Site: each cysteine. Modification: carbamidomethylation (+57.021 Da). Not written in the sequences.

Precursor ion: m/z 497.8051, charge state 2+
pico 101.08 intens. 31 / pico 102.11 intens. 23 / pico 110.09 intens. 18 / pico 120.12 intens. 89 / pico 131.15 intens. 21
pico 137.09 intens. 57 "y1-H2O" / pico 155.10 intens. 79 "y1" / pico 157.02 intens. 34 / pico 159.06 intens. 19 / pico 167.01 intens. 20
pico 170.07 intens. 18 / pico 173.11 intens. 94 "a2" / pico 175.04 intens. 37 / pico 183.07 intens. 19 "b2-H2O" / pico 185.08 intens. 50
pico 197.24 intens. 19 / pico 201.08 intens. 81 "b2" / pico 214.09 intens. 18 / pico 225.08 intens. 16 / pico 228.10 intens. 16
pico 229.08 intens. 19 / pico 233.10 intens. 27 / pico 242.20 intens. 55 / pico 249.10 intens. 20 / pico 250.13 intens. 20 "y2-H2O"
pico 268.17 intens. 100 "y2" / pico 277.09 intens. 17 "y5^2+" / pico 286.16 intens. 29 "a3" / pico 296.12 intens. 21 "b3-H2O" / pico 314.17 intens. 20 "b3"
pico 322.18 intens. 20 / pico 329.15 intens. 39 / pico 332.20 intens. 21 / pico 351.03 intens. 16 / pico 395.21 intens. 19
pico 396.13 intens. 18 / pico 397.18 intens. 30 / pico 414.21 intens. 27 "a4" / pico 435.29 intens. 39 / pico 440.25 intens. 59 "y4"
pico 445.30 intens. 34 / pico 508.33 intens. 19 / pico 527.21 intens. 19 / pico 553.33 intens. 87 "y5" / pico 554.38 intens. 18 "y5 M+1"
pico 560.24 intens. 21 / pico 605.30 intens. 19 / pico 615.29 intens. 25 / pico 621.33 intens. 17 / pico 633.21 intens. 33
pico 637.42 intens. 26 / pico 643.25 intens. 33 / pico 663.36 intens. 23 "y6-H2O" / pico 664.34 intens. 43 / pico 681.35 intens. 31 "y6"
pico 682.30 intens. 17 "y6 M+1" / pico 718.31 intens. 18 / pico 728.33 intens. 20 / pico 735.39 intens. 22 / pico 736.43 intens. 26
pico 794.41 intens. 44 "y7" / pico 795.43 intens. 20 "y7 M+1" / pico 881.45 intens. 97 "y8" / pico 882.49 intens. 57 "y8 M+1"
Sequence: ISLQIGDIK(+8)
Conf.: 0.99
Runners-up: none found
Modified residues: a heavy SILAC label on K9
Chemical formula: C38[13C]6H79N9[15N]2O14
Theoretical neutral mass: 993.5950 Da
Bonds covered: 7 of 8
Source protein: Trafficking protein particle complex subunit 12 (TRAPPC12, Q8WVT3)
Residues the ladder does not order: G6-D7

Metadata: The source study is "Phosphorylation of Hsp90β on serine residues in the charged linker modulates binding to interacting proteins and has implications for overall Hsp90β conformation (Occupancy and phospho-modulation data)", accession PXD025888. The sample comes from Homo sapiens. The mass spectrometer used for acquisition was Orbitrap Fusion. Fragment masses are of low resolution, good to about 0.5 m/z.